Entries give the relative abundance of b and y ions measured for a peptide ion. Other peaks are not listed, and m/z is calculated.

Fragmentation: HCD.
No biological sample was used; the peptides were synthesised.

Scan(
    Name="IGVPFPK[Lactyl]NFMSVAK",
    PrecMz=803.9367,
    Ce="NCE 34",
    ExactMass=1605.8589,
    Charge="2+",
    peaks=[(147.113, 28, "y1"), (171.113, 23, "b2"), (218.150, 18, "y2"), (270.181, 10, "b3"), (317.218, 5, "y3"), (547.289, 93, "y9(2+)"), (620.823, 7, "y10(2+)"), (669.350, 12, "y11(2+)"), (682.359, 9, "y6"), (695.365, 6, "b12(2+)"), (796.402, 12, "y7"), (996.518, 9, "y8"), (1093.571, 100, "y9"), (1240.639, 13, "y10"), (1337.692, 24, "y11")]
)

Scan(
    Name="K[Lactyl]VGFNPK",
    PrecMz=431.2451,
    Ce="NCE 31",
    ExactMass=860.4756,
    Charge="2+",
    peaks=[(147.113, 10, "y1"), (244.166, 43, "y2"), (300.192, 12, "b2"), (331.187, 1, "y6(2+)"), (357.213, 4, "b3"), (358.208, 8, "y3"), (504.282, 2, "b4"), (505.277, 5, "y4"), (562.298, 100, "y5"), (618.325, 2, "b5"), (661.367, 28, "y6")]
)

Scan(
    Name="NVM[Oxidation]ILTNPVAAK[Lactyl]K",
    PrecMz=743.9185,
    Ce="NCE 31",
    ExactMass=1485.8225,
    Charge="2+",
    peaks=[(147.113, 100, "y1"), (214.119, 58, "b2"), (347.229, 43, "y2"), (361.154, 83, "b3"), (418.266, 12, "y3"), (474.238, 34, "b4"), (489.303, 22, "y4"), (588.372, 8, "y5"), (685.424, 57, "y6"), (799.467, 19, "y7"), (802.413, 13, "b7"), (899.466, 13, "b8"), (900.515, 52, "y8"), (1013.599, 81, "y9"), (1126.683, 7, "y10"), (1273.718, 11, "y11")]
)

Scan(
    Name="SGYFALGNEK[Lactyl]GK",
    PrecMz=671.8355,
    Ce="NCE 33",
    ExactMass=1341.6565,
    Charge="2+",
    peaks=[(145.061, 4, "b2"), (147.113, 9, "y1"), (204.134, 11, "y2"), (308.124, 51, "b3"), (404.250, 32, "y3"), (409.224, 3, "y7(2+)"), (455.193, 7, "b4"), (526.230, 11, "b5"), (533.293, 9, "y4"), (647.336, 12, "y5"), (704.357, 100, "y6"), (817.441, 75, "y7"), (888.479, 78, "y8"), (1035.547, 40, "y9"), (1196.558, 6, "b11"), (1198.610, 2, "y10")]
)

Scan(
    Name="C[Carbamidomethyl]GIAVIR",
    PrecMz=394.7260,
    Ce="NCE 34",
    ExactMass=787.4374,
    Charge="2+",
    peaks=[(175.119, 81, "y1"), (218.059, 77, "b2"), (288.203, 12, "y2"), (331.143, 60, "b3"), (458.309, 100, "y4"), (571.393, 33, "y5"), (628.414, 59, "y6")]
)

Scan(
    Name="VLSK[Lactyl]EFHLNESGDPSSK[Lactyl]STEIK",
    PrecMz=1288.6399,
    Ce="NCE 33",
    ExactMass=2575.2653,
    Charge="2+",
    peaks=[(147.113, 17, "y1"), (213.160, 9, "b2"), (260.197, 23, "y2"), (490.287, 12, "y4"), (577.319, 34, "y5"), (776.419, 9, "b6"), (777.435, 15, "y6"), (864.467, 13, "y7"), (913.478, 42, "b7"), (1026.562, 27, "b8"), (1048.552, 100, "y9"), (1140.605, 16, "b9"), (1182.564, 13, "y20(2+)"), (1269.647, 16, "b10"), (1528.728, 58, "b13"), (1550.718, 20, "y14"), (1663.802, 15, "y15")]
)

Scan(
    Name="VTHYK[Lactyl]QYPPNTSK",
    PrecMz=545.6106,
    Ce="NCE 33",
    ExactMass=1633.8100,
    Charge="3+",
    peaks=[(147.113, 10, "y1"), (201.123, 4, "b2"), (234.145, 5, "y2"), (322.174, 19, "y6(2+)"), (335.193, 7, "y3"), (338.182, 14, "b3"), (351.184, 4, "b5(2+)"), (415.214, 9, "b6(2+)"), (449.235, 4, "y4"), (501.246, 12, "b4"), (546.288, 44, "y5"), (643.341, 100, "y6"), (701.362, 17, "b5"), (806.404, 6, "y7"), (829.420, 31, "b6"), (992.484, 7, "b7")]
)

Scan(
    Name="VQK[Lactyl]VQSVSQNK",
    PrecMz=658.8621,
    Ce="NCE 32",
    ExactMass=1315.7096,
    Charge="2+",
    peaks=[(147.113, 72, "y1"), (228.134, 61, "b2"), (261.156, 20, "y2"), (288.161, 1, "y5(2+)"), (389.214, 10, "y3"), (428.250, 100, "b3"), (445.241, 2, "y8(2+)"), (464.759, 2, "b8(2+)"), (476.246, 41, "y4"), (527.319, 9, "b4"), (545.299, 6, "y9(2+)"), (575.315, 15, "y5"), (609.328, 7, "y10(2+)"), (655.377, 1, "b5"), (662.347, 29, "y6"), (742.409, 1, "b6"), (790.405, 42, "y7"), (841.478, 3, "b7"), (889.474, 65, "y8"), (928.510, 1, "b8"), (1089.590, 64, "y9"), (1217.648, 2, "y10")]
)

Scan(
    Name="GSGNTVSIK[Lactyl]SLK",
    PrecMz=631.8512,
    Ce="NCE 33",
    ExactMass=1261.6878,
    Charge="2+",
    peaks=[(145.061, 9, "b2"), (147.113, 16, "y1"), (202.082, 1, "b3"), (260.197, 5, "y2"), (316.125, 5, "b4"), (347.229, 23, "y3"), (417.173, 5, "b5"), (516.241, 2, "b6"), (547.345, 26, "y4"), (660.429, 15, "y5"), (747.461, 100, "y6"), (846.529, 46, "y7"), (947.577, 24, "y8"), (1061.620, 4, "y9"), (1118.642, 5, "y10")]
)

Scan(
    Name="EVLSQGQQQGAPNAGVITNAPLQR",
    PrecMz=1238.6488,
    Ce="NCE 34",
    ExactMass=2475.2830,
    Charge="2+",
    peaks=[(175.119, 18, "y1"), (513.314, 43, "y4"), (584.352, 20, "y5"), (698.394, 12, "y6"), (799.442, 26, "y7"), (912.526, 22, "y8"), (1068.616, 17, "y10"), (1350.749, 100, "y13"), (1421.786, 12, "y14"), (1478.807, 35, "y15")]
)

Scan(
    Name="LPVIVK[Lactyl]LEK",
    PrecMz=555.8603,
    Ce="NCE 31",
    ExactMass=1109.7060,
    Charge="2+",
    peaks=[(147.113, 45, "y1"), (211.144, 53, "b2"), (276.155, 21, "y2"), (310.213, 22, "b3"), (361.744, 1, "b6(2+)"), (389.239, 21, "y3"), (401.258, 1, "y6(2+)"), (423.297, 4, "b4"), (450.792, 4, "y7(2+)"), (499.318, 96, "y8(2+)"), (589.356, 26, "y4"), (688.424, 52, "y5"), (722.481, 9, "b6"), (801.508, 100, "y6"), (900.576, 36, "y7"), (964.608, 1, "b8"), (997.629, 23, "y8")]
)

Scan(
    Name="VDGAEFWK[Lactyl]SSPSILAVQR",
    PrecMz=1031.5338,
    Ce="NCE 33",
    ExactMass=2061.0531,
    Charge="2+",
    peaks=[(175.119, 88, "y1"), (303.178, 21, "y2"), (473.283, 21, "y4"), (805.352, 24, "b7"), (883.536, 34, "y8"), (1057.600, 100, "y10"), (1257.716, 51, "y11"), (1443.795, 33, "y12")]
)

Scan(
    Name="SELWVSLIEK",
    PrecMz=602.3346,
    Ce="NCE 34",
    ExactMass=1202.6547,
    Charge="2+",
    peaks=[(147.113, 36, "y1"), (217.082, 100, "b2"), (276.155, 16, "y2"), (330.166, 20, "b3"), (389.239, 16, "y3"), (502.324, 10, "y4"), (589.356, 53, "y5"), (688.424, 59, "y6"), (874.503, 52, "y7"), (987.587, 15, "y8")]
)